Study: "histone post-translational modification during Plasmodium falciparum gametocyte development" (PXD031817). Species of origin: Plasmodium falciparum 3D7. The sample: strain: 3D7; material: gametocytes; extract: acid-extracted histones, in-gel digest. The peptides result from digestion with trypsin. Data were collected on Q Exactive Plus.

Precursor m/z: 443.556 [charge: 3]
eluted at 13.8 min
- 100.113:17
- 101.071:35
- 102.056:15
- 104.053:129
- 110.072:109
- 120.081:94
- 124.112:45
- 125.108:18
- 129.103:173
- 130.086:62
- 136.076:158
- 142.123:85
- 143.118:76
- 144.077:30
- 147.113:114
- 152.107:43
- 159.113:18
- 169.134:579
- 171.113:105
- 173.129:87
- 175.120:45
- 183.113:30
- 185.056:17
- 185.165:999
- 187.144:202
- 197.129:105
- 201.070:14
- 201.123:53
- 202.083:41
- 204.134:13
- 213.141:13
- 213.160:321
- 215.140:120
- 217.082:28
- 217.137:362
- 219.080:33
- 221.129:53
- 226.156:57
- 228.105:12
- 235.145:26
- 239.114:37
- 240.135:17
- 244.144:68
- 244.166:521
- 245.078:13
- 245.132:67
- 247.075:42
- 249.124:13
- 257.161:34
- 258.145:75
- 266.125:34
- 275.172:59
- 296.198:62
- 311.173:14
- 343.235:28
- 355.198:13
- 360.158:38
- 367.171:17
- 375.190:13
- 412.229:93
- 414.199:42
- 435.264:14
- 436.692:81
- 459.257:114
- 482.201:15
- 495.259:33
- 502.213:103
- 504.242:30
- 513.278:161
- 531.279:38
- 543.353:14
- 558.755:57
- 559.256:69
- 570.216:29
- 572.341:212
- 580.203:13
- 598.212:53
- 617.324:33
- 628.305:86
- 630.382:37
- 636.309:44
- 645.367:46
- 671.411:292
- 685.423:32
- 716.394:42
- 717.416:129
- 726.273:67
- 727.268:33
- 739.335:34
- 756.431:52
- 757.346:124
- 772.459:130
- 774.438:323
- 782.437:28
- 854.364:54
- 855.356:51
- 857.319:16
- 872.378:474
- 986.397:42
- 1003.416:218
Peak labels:
147.113	y1
275.172	y2
412.229	y3
513.278	y4
628.305	y5
757.346	y6
872.378	y7
436.692	y7^2
1003.416	y8
502.213	y8^2
558.755	y9^2
213.160	b2
129.103	y1-H2O
130.086	y1-NH3
257.161	y2-H2O
258.145	y2-NH3
739.335	y6-H2O
854.364	y7-H2O
855.356	y7-NH3
986.397	y8-NH3
185.165	a2
360.158	int. LMD
367.171	int. THQ
482.201	int. DTHQ
101.071	Q immonium
102.056	E immonium
104.053	M immonium
110.072	H immonium
559.256	y9^2 13C
Best candidate: LVLMDEDTHQK
P(correct): 0.99
Elemental formula: C56H93N15O20S
Share of listed intensity explained: 42%
Cleavages seen: 9 of 10
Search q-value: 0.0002
Source protein: ATP synthase F0 subunit d-like protein, putative (PF3D7_0311800, O77349)
Location: 569-579
Species: Plasmodium falciparum
Looks chimeric with: IGSSSLVPK, charge 2, m/z 444.26; its peaks: b2 171.113, y2 244.166, y3 343.235, y5 543.353, y6 630.382, y7 717.416, y8 774.438